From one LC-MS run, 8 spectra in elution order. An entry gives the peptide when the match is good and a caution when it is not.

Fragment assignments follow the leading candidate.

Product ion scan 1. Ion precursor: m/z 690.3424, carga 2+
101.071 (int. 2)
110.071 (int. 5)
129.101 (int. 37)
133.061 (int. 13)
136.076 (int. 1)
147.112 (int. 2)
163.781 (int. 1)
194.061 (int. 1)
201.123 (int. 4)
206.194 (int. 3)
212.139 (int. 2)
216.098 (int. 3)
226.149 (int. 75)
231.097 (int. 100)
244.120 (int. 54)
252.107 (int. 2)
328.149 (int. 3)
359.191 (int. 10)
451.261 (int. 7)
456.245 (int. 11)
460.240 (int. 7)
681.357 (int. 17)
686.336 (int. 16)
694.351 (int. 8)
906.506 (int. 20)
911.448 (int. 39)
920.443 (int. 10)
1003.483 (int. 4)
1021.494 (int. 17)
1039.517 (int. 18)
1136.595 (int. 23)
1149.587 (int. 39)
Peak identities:
imm(Q)	101.07
a2	216.10
y2	231.10
internal PET	328.15
y3	359.19
internal PETK	456.25
y4	460.24
internal PQPETK	681.36
y6	686.34
b6	694.35
y8	911.45
b8	920.44
b9-H2O	1003.48
b9	1021.49
y10	1136.60
b10	1149.59
Sequence: DQPKPQPETKPD [99%]
Chemical formula: C59H94N16O22 | Precursor mass error: -1.9 ppm | Bonds covered: 6 of 11 | Measured neutral mass: 1378.670 Da | Specificity: one end was not made by the enzyme

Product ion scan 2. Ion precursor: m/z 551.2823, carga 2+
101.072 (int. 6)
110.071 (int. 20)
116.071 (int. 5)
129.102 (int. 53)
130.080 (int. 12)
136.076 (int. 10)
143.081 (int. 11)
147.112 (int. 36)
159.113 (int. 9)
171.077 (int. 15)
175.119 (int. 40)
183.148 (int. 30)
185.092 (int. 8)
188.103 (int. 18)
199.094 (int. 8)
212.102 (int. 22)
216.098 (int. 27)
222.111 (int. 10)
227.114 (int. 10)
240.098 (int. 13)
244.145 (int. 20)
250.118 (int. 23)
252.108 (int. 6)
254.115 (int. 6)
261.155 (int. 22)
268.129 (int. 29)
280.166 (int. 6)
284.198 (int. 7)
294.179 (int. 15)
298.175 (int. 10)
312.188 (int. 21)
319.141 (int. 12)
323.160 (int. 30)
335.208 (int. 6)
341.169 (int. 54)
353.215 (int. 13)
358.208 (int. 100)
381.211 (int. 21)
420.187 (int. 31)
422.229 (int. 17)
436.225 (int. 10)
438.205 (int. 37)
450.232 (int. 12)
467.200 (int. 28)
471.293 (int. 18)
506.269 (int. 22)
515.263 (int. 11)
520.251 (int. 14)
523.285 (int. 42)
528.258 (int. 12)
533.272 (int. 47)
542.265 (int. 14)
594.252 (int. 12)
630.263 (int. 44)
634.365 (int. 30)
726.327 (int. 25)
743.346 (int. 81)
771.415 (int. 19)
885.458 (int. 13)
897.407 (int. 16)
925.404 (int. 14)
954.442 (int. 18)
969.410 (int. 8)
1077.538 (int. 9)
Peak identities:
imm(H)	110.07
y1-H2O	129.10
imm(Y)	136.08
y1	147.11
a2	188.10
b2	216.10
y2	261.16
y3	358.21
b4	467.20
y4	471.29
internal NHYL	528.26
prec-NH3^2	542.27
b5	630.26
b6-NH3	726.33
b6	743.35
y6	771.42
y7	885.46
b8	954.44
Sequence: NTNHYLPNK picked at isotope +1 [90%]
Chemical formula: C48H73N15O15 | Bonds covered: 7 of 8 | Measured neutral mass: 1100.550 Da (M+1 peak)

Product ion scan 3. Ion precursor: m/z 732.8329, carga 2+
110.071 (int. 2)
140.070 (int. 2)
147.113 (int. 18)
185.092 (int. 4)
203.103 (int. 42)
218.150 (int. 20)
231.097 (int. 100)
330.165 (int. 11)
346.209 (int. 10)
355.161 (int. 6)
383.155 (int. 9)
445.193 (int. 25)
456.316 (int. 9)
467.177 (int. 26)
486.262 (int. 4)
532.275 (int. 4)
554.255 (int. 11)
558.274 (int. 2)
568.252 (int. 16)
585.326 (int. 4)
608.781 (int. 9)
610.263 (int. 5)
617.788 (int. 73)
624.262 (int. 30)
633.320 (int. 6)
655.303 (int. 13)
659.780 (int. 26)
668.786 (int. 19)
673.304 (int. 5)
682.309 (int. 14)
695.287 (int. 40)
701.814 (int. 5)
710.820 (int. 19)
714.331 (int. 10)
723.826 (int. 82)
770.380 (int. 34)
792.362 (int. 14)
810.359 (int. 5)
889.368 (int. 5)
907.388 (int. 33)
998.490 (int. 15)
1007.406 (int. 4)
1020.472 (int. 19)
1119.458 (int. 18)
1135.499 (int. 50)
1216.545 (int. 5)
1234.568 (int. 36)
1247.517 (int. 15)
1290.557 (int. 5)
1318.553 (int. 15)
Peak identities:
imm(H)	110.07
y1	147.11
a2	203.10
y2	218.15
b2	231.10
b3	330.17
y3	346.21
b4	445.19
y5	554.26
b5	558.27
y10^2	568.25
y11-H2O^2	608.78
y11^2	617.79
b11^2	624.26
y6	655.30
b12^2	659.78
b6	673.30
y12^2	682.31
prec-H2O^2	723.83
y7	792.36
b7	810.36
y8	907.39
y9	1020.47
b10	1119.46
y10	1135.50
y11	1234.57
b11	1247.52
a12	1290.56
b12	1318.55
Sequence: TEVDIDHTGEQAK with a sodium ion in place of a proton (+21.982 Da) (unlocalised) [90%]
Measured neutral mass: 1463.651 Da

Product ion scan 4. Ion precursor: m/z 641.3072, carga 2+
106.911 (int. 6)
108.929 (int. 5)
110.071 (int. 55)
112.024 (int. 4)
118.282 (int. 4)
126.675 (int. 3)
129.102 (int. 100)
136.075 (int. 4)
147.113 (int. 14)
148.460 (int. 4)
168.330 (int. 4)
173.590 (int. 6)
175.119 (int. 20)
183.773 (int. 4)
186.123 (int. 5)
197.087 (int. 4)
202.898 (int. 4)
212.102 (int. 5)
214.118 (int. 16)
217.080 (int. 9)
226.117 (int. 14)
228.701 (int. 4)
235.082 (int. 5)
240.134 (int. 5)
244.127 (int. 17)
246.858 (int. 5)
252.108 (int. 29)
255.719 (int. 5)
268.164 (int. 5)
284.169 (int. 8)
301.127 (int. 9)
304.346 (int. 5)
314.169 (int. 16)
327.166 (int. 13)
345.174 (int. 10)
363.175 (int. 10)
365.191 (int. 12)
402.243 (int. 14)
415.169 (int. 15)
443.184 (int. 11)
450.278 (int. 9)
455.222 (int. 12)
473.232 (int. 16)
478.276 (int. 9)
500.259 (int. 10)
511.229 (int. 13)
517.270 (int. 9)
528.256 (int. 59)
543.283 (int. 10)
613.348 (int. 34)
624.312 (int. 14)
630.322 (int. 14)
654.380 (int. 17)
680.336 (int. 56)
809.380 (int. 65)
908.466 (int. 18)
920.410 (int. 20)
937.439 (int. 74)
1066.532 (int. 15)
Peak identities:
imm(Y)	136.08
y1	175.12
b2	217.08
b3-H2O	327.17
b3	345.17
y3	402.24
b4-H2O	455.22
b4	473.23
y4	517.27
y5	680.34
y6	809.38
y7-NH3	920.41
y7	937.44
Sequence: TDKQEYDNIR [99%]
Chemical formula: C53H84N16O21 | Precursor mass error: +0.1 ppm | Bonds covered: 7 of 9 | Measured neutral mass: 1280.600 Da | Specificity: one end was not made by the enzyme

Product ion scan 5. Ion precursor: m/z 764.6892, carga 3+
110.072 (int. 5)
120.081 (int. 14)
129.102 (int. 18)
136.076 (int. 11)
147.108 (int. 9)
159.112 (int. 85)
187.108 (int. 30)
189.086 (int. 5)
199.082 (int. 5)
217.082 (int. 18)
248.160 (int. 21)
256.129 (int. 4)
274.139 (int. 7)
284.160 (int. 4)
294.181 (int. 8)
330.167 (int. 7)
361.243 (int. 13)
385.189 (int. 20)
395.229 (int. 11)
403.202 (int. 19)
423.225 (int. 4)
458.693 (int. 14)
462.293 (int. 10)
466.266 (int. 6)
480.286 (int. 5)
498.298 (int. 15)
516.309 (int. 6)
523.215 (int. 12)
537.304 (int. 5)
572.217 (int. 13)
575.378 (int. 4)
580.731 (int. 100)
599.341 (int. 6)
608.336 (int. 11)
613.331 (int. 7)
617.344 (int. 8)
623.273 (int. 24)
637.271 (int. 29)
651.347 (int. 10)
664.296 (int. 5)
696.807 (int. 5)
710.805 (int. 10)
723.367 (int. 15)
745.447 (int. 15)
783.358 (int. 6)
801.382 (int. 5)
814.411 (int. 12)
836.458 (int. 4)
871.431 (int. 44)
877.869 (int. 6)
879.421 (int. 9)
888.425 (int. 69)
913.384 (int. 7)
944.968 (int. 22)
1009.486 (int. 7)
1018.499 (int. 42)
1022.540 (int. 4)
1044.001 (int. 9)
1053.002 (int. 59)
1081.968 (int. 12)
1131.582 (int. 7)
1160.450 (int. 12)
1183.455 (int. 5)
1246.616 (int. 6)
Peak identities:
imm(H)	110.07
imm(F)	120.08
y1-H2O	129.10
imm(Y)	136.08
y2	248.16
y3	395.23
b8^2	458.69
y4	466.27
b9^2	523.22
y5	537.30
b10-NH3^2	572.22
b10^2	580.73
b11^2	637.27
y6	651.35
b6	664.30
b12^2	710.81
y7	814.41
y8	871.43
b15^2	877.87
b16^2	913.38
y9	1018.50
y19^2	1081.97
y10	1131.58
b10	1160.45
y11	1246.62
Sequence: KGDDFTHDEDIFGYNAAFTK picked at isotope +1 [90%]
Chemical formula: C103H143N25O35 | Bonds covered: 13 of 19 | Measured neutral mass: 2291.046 Da (M+1 peak)

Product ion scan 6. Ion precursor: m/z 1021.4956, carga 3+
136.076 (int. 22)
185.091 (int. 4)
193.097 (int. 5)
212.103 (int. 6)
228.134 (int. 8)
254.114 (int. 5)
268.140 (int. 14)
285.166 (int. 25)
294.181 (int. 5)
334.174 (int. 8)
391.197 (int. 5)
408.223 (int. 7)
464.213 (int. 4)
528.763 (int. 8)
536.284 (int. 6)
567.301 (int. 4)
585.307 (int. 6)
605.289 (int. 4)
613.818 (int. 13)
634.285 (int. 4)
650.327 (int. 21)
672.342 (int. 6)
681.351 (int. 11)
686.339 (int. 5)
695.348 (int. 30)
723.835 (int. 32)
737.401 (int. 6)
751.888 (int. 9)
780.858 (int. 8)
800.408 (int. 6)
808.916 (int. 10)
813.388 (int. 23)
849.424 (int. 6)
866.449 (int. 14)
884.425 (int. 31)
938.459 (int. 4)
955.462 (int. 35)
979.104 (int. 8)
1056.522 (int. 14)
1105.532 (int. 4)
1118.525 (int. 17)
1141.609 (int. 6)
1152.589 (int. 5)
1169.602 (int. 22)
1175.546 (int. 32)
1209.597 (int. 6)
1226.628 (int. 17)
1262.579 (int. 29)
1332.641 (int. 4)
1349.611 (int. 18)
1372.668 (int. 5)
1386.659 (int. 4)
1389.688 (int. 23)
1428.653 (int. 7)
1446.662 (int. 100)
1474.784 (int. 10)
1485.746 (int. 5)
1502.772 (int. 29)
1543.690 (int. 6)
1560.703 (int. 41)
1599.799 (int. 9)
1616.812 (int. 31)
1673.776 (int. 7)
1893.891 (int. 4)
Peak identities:
imm(Y)	136.08
b2-NH3	268.14
b2	285.17
y2	294.18
b9^2	528.76
b5	567.30
b10^2	585.31
b11^2	613.82
b7	737.40
b8-NH3	849.42
b8	866.45
b9	1056.52
a10	1141.61
b10-NH3	1152.59
b10	1169.60
b11-NH3	1209.60
b11	1226.63
y17	1893.89
Sequence: QRPGQGLEW[+3.9949]IGRIAPGSGSTYYNEM[+15.9949]FK [20%]; alternatively QRPGQGLEW[+3.9949]IGRIAP[+15.9949]GSGSTYYNEMFK [20%]
Positional isomers that this scan does not fully resolve.
Measured neutral mass: 3061.465 Da

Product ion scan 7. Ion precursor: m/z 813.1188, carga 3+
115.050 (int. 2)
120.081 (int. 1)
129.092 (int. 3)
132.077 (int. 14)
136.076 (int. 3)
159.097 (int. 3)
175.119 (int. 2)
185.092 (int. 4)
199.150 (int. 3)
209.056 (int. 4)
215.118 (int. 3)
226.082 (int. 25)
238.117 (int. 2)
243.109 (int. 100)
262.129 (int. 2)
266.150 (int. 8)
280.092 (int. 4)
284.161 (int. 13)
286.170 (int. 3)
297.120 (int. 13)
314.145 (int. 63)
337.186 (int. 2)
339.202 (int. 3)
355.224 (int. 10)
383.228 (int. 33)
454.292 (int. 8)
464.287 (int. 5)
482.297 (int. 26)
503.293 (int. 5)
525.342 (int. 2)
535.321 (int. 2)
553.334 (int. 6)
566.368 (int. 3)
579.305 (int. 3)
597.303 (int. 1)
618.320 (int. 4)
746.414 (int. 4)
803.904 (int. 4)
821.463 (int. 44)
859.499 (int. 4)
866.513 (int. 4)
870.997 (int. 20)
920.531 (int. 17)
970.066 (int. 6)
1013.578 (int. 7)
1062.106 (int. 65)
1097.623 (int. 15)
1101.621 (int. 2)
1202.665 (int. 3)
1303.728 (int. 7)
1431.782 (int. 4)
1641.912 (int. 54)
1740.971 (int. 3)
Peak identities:
y1	175.12
internal PS	185.09
b2-NH3	226.08
b2	243.11
internal PSV-H2O	266.15
internal PSV	284.16
b3-NH3	297.12
b3	314.15
internal PLQ	339.20
internal PSVV	383.23
internal PSVVV	482.30
y4	503.29
b6	597.30
y5	618.32
y6	746.41
y14^2	821.46
y7	859.50
y15^2	871.00
y16^2	920.53
y17^2	970.07
y18^2	1013.58
y19^2	1062.11
y20^2	1097.62
y9	1101.62
y10	1202.67
y11	1303.73
y12	1431.78
y14	1641.91
y15	1740.97
Sequence: NQAPSVVVPLQTTELIKDQISR picked at isotope +1 [99%]
Chemical formula: C106H182N30O35 | Bonds covered: 16 of 21 | Measured neutral mass: 2436.335 Da (M+1 peak)

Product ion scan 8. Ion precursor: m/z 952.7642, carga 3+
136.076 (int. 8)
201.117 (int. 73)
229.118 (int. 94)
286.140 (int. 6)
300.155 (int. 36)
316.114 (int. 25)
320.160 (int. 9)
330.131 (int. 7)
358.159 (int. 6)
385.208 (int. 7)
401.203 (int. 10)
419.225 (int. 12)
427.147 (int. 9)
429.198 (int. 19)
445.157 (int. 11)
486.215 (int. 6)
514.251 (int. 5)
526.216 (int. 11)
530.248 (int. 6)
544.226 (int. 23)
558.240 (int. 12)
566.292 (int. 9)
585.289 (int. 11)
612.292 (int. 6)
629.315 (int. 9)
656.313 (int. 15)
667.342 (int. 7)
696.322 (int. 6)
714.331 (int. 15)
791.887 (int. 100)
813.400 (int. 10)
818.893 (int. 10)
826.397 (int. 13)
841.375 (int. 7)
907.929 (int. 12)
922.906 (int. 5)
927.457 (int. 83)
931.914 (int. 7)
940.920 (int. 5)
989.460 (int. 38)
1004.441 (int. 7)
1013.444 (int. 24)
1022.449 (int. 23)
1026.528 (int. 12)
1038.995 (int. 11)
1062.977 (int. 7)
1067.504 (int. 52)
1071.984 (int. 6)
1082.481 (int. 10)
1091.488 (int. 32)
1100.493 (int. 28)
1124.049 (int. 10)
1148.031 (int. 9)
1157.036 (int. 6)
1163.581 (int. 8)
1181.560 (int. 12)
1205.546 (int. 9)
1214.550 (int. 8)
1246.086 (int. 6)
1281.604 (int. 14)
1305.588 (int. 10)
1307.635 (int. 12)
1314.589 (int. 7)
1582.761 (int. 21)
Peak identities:
imm(Y)	136.08
b2	229.12
b3	300.16
internal AED	316.11
internal GVY	320.16
internal EAE	330.13
a4	401.20
y5	419.23
b4	429.20
internal EAED	445.16
b5-H2O	526.22
b5	544.23
y6	566.29
y7	667.34
y15^2	791.89
y9	927.46
y10	1026.53
y21-H2O^2	1148.03
y21^2	1157.04
y11	1163.58
y22-H2O^2	1205.55
y22^2	1214.55
y24-H2O^2	1305.59
y13	1307.64
y24^2	1314.59
y15	1582.76
Sequence: VEAEDVGVYYC[+45.9877]FQGSHVPYTFGGGTK [40%]
Measured neutral mass: 2855.271 Da

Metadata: Digestion enzyme: trypsin. Measured on LTQ Orbitrap Elite.